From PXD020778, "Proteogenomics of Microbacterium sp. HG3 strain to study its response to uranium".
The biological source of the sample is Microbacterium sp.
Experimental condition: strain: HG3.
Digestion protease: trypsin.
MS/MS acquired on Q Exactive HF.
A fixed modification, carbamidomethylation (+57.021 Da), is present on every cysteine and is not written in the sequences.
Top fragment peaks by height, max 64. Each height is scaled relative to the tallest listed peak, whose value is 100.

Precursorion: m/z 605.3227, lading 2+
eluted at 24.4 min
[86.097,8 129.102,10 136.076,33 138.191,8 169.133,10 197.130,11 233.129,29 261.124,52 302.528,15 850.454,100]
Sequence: YPVPPRGPQAAG (prob. 60%)
Neutral mass: 1208.631 Da
Assignments:
immonium Y	136.08
int PV-CO	169.13
int PV	197.13
a2	233.13
b2	261.12
y9	850.45